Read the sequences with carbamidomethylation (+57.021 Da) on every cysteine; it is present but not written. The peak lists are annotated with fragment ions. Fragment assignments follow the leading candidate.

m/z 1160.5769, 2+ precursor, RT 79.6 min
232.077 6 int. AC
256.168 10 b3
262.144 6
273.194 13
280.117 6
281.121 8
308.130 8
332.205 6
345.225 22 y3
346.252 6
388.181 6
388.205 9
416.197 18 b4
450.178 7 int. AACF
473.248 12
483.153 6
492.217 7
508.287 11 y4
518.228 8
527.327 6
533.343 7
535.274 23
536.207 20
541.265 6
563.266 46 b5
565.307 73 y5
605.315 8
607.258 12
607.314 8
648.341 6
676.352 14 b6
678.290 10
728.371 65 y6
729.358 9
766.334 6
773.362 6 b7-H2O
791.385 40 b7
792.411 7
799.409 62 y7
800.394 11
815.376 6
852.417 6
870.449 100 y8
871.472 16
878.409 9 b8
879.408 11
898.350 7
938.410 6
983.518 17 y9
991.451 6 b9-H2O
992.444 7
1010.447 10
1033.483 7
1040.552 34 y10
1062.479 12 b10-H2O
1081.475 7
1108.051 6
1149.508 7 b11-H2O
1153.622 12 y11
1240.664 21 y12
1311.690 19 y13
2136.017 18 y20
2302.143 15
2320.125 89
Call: LAACFLDSMASLGLAAYGYGIR - very high
Modifications: only the fixed ones
Explained intensity: 60%
Measured neutral mass: 2319.139 Da

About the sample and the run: Experimental condition: extract: PBS wash with protease inhibitors. The digestion used trypsin. Note that the instrument was timsTOF Pro.